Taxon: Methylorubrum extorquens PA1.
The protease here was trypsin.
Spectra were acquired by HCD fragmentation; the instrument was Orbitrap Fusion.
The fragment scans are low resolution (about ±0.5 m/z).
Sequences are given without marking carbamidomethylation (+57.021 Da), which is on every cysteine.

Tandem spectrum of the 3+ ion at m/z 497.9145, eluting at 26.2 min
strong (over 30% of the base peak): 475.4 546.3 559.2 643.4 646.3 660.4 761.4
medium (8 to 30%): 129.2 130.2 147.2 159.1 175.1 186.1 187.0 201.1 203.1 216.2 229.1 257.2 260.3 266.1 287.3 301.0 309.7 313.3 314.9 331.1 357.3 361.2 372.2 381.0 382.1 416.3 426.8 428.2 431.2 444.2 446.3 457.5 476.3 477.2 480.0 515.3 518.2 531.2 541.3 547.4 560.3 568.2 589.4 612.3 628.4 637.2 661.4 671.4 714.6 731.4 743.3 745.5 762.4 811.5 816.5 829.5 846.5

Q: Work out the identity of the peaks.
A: 147.2 = y1 +K, 260.3 = y2 +L, 361.2 = y3 +T, 475.4 = y4 +N, 546.3 = y5 +A, 660.4 = y6 +N, 731.4 = y7 +A, 846.5 = y8 +D, 203.1 = b2 +DS, 331.1 = b3 +K, 446.3 = b4 +D, 559.2 = b5 +L, 646.3 = b6 +S, 761.4 = b7 +D, 643.4 = y6-NH3, 428.2 = b4-H2O, 541.3 = b5-H2O, 175.1 = a2, 476.3 = y4 M+1, 547.4 = y5 M+1, 560.3 = b5 M+1, 661.4 = y6 M+1, 762.4 = b7 M+1

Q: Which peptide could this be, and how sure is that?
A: DSKDLSDANANTLK
P(correct): 0.99

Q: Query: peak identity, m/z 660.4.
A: m/z 660.4 represents y6, namely the last 6 residues (NANTLK), charge 1+.

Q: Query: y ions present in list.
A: y1, y2, y3, y4, y5, y6, y7 and y8.

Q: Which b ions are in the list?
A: b2, b3, b4, b5, b6 and b7.

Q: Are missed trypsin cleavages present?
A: 1 altogether: after K3.